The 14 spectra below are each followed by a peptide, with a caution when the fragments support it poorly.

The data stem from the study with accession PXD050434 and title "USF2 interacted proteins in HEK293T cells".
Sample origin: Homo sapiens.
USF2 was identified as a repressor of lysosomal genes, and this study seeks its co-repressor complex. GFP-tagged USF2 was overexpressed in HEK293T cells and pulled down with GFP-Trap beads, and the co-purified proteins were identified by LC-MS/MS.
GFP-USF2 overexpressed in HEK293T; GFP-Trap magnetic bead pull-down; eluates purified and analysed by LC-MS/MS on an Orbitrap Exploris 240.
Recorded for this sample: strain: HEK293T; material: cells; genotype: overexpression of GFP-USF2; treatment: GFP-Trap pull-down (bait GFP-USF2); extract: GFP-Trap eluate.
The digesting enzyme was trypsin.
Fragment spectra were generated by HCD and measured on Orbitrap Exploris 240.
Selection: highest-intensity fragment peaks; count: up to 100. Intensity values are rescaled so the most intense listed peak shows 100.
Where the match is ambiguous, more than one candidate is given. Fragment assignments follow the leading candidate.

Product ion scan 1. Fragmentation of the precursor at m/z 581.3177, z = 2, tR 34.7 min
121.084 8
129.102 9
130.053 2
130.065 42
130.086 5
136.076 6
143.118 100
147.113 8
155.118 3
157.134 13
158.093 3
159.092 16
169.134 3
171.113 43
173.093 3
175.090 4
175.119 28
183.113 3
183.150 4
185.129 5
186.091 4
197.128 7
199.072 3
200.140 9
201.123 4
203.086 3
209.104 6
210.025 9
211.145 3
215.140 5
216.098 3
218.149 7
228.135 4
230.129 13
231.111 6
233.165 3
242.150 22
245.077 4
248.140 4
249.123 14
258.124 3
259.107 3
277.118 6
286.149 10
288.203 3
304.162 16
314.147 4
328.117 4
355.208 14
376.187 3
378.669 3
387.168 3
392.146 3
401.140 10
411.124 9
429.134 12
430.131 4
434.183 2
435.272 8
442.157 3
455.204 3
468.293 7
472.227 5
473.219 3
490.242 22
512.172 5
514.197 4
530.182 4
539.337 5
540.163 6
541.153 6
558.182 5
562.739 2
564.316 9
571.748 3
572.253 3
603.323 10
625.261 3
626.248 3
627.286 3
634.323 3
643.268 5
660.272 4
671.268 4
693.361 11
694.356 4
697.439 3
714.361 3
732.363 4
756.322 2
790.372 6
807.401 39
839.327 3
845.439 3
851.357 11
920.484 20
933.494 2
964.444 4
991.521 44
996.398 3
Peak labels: {"175.119": "y1", "288.203": "y2", "435.272": "y3", "564.316": "y4", "693.361": "y5", "807.401": "y6", "920.484": "y7", "991.521": "y8", "171.113": "b2", "242.150": "b3", "158.093": "y1-NH3", "790.372": "y6-NH3", "143.118": "a2"}
Candidate peptides:
#1 AVALNEEFLR, 0.99

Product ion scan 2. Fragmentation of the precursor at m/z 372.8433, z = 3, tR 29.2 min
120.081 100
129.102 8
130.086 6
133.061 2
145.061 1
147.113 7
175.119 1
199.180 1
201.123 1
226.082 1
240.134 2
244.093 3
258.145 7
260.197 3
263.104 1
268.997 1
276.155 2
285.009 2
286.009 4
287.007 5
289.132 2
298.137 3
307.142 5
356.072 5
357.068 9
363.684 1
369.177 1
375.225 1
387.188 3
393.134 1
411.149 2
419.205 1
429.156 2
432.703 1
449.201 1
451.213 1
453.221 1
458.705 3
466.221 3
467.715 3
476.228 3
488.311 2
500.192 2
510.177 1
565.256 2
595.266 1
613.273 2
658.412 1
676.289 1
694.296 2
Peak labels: {"147.113": "y1", "276.155": "y2", "429.156": "y3", "500.192": "y4", "613.273": "y5", "307.142": "y5 2+", "363.684": "y6 2+", "263.104": "b2", "129.102": "y1-H2O", "130.086": "y1-NH3", "258.145": "y2-H2O", "411.149": "y3-H2O", "595.266": "y5-H2O", "298.137": "y5-H2O 2+", "244.093": "internal DQ", "451.213": "internal LLAE[+23.9581]", "120.081": "imm F"}
Candidate peptides:
#1 FDQLLAEEK + an aluminium ion in place of three protons (+23.958 Da) (site open), 0.90

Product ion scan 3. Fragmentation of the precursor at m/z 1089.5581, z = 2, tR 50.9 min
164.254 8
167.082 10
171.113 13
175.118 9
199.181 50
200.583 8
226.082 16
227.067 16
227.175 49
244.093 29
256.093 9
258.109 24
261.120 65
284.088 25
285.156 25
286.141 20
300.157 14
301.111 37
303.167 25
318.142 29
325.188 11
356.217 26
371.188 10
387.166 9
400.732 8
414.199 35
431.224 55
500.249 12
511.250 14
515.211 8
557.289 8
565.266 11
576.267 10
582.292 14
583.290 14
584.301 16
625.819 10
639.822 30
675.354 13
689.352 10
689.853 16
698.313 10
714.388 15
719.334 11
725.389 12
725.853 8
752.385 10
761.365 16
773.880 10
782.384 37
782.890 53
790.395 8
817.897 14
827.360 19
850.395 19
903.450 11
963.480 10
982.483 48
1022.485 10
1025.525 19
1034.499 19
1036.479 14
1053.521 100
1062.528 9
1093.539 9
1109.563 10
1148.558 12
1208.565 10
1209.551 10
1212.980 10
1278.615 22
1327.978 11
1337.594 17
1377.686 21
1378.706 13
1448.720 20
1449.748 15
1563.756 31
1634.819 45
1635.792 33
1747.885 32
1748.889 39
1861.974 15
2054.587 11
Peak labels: {"261.120": "y2", "318.142": "y3", "431.224": "y4", "227.175": "b2", "356.217": "b3", "714.388": "b6", "982.483": "b8", "1053.521": "b9", "1278.615": "b11", "639.822": "b11 2+", "1377.686": "b12", "689.352": "b12 2+", "1448.720": "b13", "1563.756": "b14", "782.384": "b14 2+", "1634.819": "b15", "817.897": "b15 2+", "1747.885": "b16", "244.093": "y2-NH3", "301.111": "y3-NH3", "414.199": "y4-NH3", "903.450": "y17-NH3 2+", "583.290": "b5-H2O", "1036.479": "b9-NH3", "773.880": "b14-NH3 2+", "199.181": "a2", "1025.525": "a9", "171.113": "internal VA", "258.109": "internal ADA", "285.156": "internal LGN", "286.141": "internal VAD", "300.157": "internal DAI", "325.188": "internal PQV", "511.250": "internal PQVAD", "689.853": "b12 2+ isotope", "782.890": "b14 2+ isotope", "1748.889": "b16 isotope"}
Candidate peptides:
#1 LLEMNLMHAPQVADAILGNQ, 0.99

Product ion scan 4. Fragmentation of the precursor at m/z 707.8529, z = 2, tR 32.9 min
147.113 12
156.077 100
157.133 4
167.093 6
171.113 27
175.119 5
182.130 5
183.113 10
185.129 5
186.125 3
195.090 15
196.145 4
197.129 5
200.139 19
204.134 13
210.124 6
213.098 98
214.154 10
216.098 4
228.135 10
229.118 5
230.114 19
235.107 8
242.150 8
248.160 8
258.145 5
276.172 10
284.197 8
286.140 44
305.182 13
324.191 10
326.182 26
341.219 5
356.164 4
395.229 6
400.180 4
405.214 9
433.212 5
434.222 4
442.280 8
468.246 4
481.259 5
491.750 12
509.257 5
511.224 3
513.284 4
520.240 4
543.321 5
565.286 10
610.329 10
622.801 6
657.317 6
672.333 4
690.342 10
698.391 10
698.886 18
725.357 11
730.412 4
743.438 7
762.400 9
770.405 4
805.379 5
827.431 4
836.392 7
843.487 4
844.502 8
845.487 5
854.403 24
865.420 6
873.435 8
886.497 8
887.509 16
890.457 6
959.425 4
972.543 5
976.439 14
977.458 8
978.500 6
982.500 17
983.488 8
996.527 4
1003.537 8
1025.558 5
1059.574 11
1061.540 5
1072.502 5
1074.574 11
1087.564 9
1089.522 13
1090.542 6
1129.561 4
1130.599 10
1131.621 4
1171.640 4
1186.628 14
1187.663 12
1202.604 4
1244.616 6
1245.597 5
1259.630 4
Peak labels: {"156.077": "y1", "213.098": "y2", "326.182": "y3", "610.329": "y6", "725.357": "y7", "854.403": "y8", "982.500": "y9", "491.750": "y9 2+", "1129.561": "y10", "565.286": "y10 2+", "622.801": "y11 2+", "171.113": "b2", "286.140": "b3", "433.212": "b4", "690.342": "b6", "805.379": "b7", "976.439": "b9", "1089.522": "b10", "1202.604": "b11", "1259.630": "b12", "836.392": "y8-H2O", "672.333": "b6-H2O", "1072.502": "b10-NH3", "258.145": "a3", "405.214": "a4", "200.139": "internal NI-CO", "228.135": "internal NI", "229.118": "internal ID", "276.172": "internal FK", "284.197": "internal ILG", "341.219": "internal NIL", "400.180": "internal DGNI", "520.240": "internal DFKE"}
Candidate peptides:
#1 GIDFKEDGNILGH, 0.99

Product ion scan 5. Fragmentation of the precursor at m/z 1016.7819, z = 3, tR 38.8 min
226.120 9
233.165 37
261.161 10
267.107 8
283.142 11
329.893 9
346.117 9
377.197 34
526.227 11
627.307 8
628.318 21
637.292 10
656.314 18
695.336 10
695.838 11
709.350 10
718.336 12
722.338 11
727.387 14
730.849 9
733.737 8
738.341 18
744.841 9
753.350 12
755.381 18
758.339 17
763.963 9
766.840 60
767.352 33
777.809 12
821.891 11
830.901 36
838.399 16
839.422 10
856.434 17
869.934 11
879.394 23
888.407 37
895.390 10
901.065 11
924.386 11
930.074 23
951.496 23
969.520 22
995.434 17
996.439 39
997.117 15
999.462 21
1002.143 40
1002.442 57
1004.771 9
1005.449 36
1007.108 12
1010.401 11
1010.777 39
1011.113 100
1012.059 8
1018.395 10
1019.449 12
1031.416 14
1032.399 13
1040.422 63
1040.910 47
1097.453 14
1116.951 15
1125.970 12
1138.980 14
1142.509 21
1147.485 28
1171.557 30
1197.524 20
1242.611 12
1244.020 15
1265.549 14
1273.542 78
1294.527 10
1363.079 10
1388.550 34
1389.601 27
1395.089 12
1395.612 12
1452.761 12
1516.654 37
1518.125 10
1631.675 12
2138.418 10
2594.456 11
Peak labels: {"377.197": "y3", "637.292": "y5", "738.341": "y6", "995.434": "y8", "1142.509": "y9", "1273.542": "y10", "1388.550": "y11", "1516.654": "y12", "1040.422": "y17 2+", "1147.485": "y19 2+", "1265.549": "y21 2+", "930.074": "y24 3+", "261.161": "b2", "656.314": "b6", "755.381": "b7", "856.434": "b8", "969.520": "b9", "766.840": "b14 2+", "830.901": "b15 2+", "888.407": "b16 2+", "1031.416": "y17-H2O 2+", "1138.980": "y19-NH3 2+", "951.496": "b9-H2O", "758.339": "b14-NH3 2+", "821.891": "b15-H2O 2+", "879.394": "b16-H2O 2+", "1197.524": "b21-H2O 2+", "1363.079": "b24-H2O 2+", "233.165": "a2", "628.318": "a6", "727.387": "a7", "1010.777": "precursor-H2O 3+", "1011.113": "precursor-NH3 3+", "283.142": "internal PGQ"}
Candidate peptides:
#1 FLSNGHVTIPGQQDKDMFQETMEAMR + a calcium ion in place of two protons (+37.947 Da) (site open), 0.90

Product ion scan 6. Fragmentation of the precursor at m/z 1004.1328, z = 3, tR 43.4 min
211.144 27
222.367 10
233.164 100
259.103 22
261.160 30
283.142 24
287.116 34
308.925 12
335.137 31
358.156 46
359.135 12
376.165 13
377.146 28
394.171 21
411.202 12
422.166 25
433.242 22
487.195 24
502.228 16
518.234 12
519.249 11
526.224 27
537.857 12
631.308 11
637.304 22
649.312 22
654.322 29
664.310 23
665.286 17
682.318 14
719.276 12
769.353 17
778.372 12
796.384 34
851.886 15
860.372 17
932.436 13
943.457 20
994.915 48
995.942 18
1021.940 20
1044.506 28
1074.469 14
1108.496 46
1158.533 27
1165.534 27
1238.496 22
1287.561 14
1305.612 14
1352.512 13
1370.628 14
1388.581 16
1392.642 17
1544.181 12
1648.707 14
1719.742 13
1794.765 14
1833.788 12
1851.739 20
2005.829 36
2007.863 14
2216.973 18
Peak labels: {"287.116": "y2", "358.156": "y3", "487.195": "y4", "719.276": "y6", "1352.512": "y11", "1851.739": "y15", "2005.829": "y17", "1108.496": "y19 2+", "261.160": "b2", "519.249": "b5", "682.318": "b6", "1833.788": "y15-H2O", "994.915": "y17-NH3 2+", "502.228": "b5-NH3", "664.310": "b6-H2O", "665.286": "b6-NH3", "778.372": "b7-NH3", "233.164": "a2", "654.322": "a6", "259.103": "internal SNG", "377.146": "internal DNF", "422.166": "internal SNGY", "526.224": "internal PGQQD"}
Candidate peptides:
#1 FLSNGYIPIPGQQDKDNFQETMEAMH, 0.90

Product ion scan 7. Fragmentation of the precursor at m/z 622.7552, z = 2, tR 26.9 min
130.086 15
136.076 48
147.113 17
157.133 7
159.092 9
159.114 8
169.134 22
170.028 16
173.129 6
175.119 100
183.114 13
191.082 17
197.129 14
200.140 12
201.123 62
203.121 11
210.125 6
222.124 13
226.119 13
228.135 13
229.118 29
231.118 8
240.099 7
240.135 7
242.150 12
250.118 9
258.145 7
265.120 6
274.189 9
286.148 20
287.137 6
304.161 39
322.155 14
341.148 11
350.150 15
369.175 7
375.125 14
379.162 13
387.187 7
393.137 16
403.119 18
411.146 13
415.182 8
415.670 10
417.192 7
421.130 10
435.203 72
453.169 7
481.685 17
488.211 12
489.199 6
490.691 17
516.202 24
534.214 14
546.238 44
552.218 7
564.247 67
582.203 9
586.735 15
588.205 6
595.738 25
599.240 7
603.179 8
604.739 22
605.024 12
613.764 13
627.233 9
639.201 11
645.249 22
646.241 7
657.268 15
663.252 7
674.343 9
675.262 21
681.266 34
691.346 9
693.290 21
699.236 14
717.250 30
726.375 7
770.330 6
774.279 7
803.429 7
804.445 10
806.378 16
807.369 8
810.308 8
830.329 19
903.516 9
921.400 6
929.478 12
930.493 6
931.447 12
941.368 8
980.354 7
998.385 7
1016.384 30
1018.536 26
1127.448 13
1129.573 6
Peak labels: {"175.119": "y1", "304.161": "y2", "435.203": "y3", "564.247": "y4", "717.250": "y5", "830.329": "y6", "415.670": "y6 2+", "1016.384": "y8", "229.118": "b2", "415.182": "b4", "681.266": "b6", "810.308": "b7", "286.148": "y2-H2O", "287.137": "y2-NH3", "417.192": "y3-H2O", "546.238": "y4-H2O", "699.236": "y5-H2O", "998.385": "y8-H2O", "663.252": "b6-H2O", "201.123": "a2", "258.145": "a3", "387.187": "a4"}
Candidate peptides:
#1 VEGELEEMER plus an aluminium ion in place of three protons (+23.958 Da), site not determined, 0.90

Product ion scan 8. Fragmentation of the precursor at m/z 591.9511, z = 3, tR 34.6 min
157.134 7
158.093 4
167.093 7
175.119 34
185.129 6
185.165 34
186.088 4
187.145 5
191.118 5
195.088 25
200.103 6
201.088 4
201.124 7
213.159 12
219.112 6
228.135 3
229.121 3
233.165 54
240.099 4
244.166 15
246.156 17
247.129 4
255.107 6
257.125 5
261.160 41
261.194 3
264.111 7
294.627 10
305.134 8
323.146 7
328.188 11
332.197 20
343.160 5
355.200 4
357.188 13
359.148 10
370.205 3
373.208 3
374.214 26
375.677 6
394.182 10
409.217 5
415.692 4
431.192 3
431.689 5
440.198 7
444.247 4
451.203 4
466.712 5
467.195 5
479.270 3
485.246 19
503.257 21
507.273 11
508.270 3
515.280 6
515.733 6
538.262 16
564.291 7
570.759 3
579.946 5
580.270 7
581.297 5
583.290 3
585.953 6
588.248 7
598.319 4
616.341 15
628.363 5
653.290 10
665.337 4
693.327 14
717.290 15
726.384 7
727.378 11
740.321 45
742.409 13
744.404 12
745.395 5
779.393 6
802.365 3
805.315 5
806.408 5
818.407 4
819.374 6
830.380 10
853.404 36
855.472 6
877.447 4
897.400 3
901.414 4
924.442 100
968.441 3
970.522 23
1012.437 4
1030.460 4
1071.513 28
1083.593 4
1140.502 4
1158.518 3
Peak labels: {"175.119": "y1", "246.156": "y2", "374.214": "y3", "503.257": "y4", "616.341": "y5", "744.404": "y6", "195.088": "b2", "323.146": "b3", "394.182": "b4", "507.273": "b5", "564.291": "b6", "717.290": "b7", "359.148": "b7 2+", "830.380": "b8", "415.692": "b8 2+", "901.414": "b9", "451.203": "b9 2+", "1030.460": "b10", "515.733": "b10 2+", "1158.518": "b11", "158.093": "y1-NH3", "357.188": "y3-NH3", "485.246": "y4-H2O", "598.319": "y5-H2O", "726.384": "y6-H2O", "727.378": "y6-NH3", "305.134": "b3-H2O", "1012.437": "b10-H2O", "1140.502": "b11-H2O", "570.759": "b11-H2O 2+", "167.093": "a2", "479.270": "a5", "585.953": "precursor-H2O 3+", "257.125": "internal GQA"}
Candidate peptides:
#1 HGQALGELAEQLEQAR plus an aluminium ion in place of three protons (+23.958 Da), site not determined, 0.90

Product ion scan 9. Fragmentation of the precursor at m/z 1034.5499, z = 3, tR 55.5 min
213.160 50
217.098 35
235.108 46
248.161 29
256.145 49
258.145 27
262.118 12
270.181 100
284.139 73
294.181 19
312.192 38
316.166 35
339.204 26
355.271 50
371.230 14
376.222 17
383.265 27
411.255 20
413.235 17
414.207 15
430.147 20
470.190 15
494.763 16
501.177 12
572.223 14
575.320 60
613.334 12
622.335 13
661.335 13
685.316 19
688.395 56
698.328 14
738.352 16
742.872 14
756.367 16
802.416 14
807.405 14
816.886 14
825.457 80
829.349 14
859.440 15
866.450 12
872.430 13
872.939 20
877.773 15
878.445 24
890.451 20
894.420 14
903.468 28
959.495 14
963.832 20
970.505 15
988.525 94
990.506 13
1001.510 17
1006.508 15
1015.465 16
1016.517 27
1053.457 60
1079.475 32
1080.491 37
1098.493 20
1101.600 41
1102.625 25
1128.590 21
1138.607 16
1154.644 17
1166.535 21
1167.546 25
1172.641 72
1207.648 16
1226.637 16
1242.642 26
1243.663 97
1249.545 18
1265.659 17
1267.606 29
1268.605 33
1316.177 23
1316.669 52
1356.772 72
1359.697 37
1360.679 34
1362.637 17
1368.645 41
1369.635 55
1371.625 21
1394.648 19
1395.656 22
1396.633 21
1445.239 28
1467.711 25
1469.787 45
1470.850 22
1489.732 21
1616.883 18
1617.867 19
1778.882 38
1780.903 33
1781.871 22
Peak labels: {"248.161": "y2", "376.222": "y4", "575.320": "y7", "688.395": "y8", "825.457": "y9", "413.235": "y9 2+", "988.525": "y10", "494.763": "y10 2+", "1101.600": "y11", "1172.641": "y12", "1243.663": "y13", "622.335": "y13 2+", "1356.772": "y14", "1316.177": "y24 2+", "1359.697": "y25 2+", "213.160": "b2", "270.181": "b3", "383.265": "b4", "1138.607": "b11", "742.872": "b13 2+", "872.939": "b15 2+", "970.505": "y10-H2O", "1154.644": "y12-H2O", "1226.637": "y13-NH3", "613.334": "y13-H2O 2+", "1467.711": "b13-NH3", "807.405": "b14-H2O 2+", "355.271": "a4", "258.145": "internal GIS", "371.230": "internal LGIS", "470.190": "internal PDEQ", "1316.669": "y24 2+ isotope"}
Candidate peptides:
#1 VLGISPDEQKAC[+57.0215]WFILAAIYHLGAAGATK as its M+1 isotope, 0.99

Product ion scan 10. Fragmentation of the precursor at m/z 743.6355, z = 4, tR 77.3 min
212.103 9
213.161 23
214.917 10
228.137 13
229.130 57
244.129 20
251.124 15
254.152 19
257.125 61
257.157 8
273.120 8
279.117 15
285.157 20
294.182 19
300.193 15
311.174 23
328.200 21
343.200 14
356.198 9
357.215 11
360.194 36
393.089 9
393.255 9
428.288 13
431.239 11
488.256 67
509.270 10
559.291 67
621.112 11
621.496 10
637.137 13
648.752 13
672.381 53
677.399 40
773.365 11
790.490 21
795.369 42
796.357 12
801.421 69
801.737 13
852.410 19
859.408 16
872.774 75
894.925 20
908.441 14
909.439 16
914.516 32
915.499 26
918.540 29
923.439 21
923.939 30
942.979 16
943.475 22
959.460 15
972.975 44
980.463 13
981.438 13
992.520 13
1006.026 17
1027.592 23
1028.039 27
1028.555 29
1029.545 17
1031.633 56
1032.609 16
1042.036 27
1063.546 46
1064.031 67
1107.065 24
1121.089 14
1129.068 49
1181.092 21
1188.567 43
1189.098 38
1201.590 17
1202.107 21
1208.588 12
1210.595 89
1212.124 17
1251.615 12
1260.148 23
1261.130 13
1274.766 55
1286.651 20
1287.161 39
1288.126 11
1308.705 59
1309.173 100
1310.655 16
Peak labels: {"431.239": "y4", "488.256": "y5", "559.291": "y6", "672.381": "y7", "801.421": "y8", "914.516": "y9", "1027.592": "y10", "942.979": "y17 2+", "992.520": "y18 2+", "1028.039": "y19 2+", "1063.546": "y20 2+", "1129.068": "y21 2+", "1210.595": "y22 2+", "1260.148": "y23 2+", "228.137": "b3", "285.157": "b4", "356.198": "b5", "229.130": "y2-NH3", "1201.590": "y22-H2O 2+", "1202.107": "y22-NH3 2+", "1251.615": "y23-NH3 2+", "328.200": "a5", "257.125": "internal NAA", "360.194": "internal PVY", "943.475": "y17 2+ isotope"}
Candidate peptides:
#1 VGAGAPVYMAAVLEYLTAEILELAGNAAR + a potassium ion in place of a proton (+37.956 Da) (site open), 0.90

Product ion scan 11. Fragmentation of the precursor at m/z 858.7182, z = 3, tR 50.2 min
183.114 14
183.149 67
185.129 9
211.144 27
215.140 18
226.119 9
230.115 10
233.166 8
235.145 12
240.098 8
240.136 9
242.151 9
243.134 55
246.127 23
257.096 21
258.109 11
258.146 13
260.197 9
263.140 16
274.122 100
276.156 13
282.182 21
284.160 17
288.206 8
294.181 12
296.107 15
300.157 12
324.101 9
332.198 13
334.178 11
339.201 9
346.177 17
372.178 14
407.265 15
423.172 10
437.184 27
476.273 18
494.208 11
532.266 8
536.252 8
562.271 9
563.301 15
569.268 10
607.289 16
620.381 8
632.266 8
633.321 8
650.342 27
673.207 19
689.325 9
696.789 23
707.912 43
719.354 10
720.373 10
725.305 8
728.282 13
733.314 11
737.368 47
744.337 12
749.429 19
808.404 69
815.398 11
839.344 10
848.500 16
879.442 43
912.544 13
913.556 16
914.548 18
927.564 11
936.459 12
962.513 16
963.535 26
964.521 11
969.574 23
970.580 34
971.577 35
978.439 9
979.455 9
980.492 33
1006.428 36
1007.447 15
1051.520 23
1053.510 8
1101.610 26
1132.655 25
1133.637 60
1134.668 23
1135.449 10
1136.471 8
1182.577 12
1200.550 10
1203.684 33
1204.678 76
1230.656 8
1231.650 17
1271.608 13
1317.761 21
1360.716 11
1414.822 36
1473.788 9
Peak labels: {"276.156": "y2", "476.273": "y4", "563.301": "y5", "650.342": "y6", "737.368": "y7", "808.404": "y8", "879.442": "y9", "980.492": "y10", "1051.520": "y11", "1182.577": "y12", "274.122": "b2", "437.184": "b3", "536.252": "b4", "607.289": "b5", "720.373": "b6", "1006.428": "b8", "258.146": "y2-H2O", "719.354": "y7-H2O", "246.127": "a2", "978.439": "a8", "230.115": "internal AAS", "334.178": "internal YVA", "423.172": "internal C[+57.0215]YV", "494.208": "internal C[+57.0215]YVA"}
Candidate peptides:
#1 LC[+57.0215]YVALDFEQEMATAASSSSLEK, carrying an aluminium ion in place of three protons (+23.958 Da) at an undetermined site, 0.90

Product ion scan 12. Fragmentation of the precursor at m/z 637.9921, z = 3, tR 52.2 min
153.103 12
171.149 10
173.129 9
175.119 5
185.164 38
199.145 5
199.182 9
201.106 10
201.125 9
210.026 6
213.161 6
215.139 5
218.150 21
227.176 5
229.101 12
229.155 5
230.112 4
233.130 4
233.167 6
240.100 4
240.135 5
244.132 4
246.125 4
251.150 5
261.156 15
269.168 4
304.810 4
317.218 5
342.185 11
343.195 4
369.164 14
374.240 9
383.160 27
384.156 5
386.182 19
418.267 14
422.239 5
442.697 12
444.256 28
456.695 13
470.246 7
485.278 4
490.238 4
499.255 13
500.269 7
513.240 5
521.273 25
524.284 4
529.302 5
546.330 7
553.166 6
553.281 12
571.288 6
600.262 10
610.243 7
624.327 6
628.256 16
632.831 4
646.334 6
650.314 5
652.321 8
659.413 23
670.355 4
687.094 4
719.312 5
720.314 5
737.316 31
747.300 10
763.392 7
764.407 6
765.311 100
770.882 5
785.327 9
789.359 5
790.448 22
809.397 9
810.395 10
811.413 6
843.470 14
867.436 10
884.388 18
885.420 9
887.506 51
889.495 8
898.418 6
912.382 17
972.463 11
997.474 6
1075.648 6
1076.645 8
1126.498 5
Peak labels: {"218.150": "y2", "317.218": "y3", "418.267": "y4", "546.330": "y5", "659.413": "y6", "790.448": "y7", "887.506": "y8", "444.256": "y8 2+", "213.161": "b2", "628.256": "b5", "765.311": "b6", "383.160": "b6 2+", "912.382": "b7", "456.695": "b7 2+", "513.240": "b8 2+", "201.125": "y2-NH3", "529.302": "y5-NH3", "610.243": "b5-H2O", "747.300": "b6-H2O", "185.164": "a2", "600.262": "a5", "737.316": "a6", "884.388": "a7", "201.106": "internal PM-CO", "229.101": "internal PM", "230.112": "internal QT", "342.185": "internal LPM", "470.246": "internal PMLQ", "553.166": "internal D[+23.9581]FEH", "571.288": "internal PMLQT", "670.355": "internal PMLQTV"}
Candidate peptides:
#1 VLDFEHFLPMLQTVAK and an aluminium ion in place of three protons (+23.958 Da), position not fixed by the fragments, 0.90

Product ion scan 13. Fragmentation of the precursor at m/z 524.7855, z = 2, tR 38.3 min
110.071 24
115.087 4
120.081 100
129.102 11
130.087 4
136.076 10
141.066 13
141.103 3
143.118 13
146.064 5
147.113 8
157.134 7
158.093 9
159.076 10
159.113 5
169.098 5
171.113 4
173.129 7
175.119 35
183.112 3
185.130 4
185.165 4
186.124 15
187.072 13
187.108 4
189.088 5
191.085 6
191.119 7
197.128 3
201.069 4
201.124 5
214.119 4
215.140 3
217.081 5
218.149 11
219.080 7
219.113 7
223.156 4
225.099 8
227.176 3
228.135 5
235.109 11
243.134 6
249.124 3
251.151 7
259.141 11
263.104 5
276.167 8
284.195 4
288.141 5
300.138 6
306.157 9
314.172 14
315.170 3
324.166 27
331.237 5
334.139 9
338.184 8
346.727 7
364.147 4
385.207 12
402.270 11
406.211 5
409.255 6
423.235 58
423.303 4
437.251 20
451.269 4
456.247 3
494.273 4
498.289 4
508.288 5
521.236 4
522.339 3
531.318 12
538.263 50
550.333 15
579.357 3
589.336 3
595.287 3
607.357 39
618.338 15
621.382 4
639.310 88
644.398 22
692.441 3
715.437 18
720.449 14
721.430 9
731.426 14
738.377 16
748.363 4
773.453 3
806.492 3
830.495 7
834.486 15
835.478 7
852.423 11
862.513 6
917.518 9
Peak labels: {"147.113": "y1", "218.149": "y2", "331.237": "y3", "402.270": "y4", "531.318": "y5", "644.398": "y6", "715.437": "y7", "862.513": "y8", "187.072": "b2", "334.139": "b3", "129.102": "y1-H2O", "130.087": "y1-NH3", "201.124": "y2-NH3", "423.235": "y8-NH3 2+", "159.076": "a2", "314.172": "internal ALE", "385.207": "internal ALEA", "120.081": "imm F"}
Candidate peptides:
#1 ADFALEALAK, 0.50
#2 ADFAIEALAK, 0.50

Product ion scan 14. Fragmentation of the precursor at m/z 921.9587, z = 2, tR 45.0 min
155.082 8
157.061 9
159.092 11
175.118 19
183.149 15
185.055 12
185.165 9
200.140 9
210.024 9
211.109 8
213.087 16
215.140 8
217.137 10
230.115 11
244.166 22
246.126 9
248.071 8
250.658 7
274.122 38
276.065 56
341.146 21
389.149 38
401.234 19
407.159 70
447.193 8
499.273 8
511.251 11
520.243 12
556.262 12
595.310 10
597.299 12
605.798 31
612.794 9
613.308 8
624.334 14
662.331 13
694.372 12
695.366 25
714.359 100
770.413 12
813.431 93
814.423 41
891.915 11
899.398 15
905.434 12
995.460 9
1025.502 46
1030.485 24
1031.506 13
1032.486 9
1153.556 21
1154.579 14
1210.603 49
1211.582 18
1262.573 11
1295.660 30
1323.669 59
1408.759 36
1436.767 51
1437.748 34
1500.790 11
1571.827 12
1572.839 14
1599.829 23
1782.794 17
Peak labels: {"407.159": "y3", "520.243": "y4", "1030.485": "y9", "401.234": "b3", "714.359": "b6", "813.431": "b7", "1025.502": "b9", "1153.556": "b10", "1210.603": "b11", "605.798": "b11 2+", "1323.669": "b12", "662.331": "b12 2+", "1436.767": "b13", "389.149": "y3-H2O", "217.137": "a2", "1408.759": "a13", "213.087": "internal PD", "246.126": "internal LC[+57.0215]-CO", "248.071": "internal C[+57.0215]D-CO", "274.122": "internal LC[+57.0215]", "276.065": "internal C[+57.0215]D", "341.146": "internal PDQ", "511.251": "internal PDQGL", "624.334": "internal PDQGLL"}
Candidate peptides:
#1 IMRPTDVPDQGLLC[+57.0215]DL, 0.99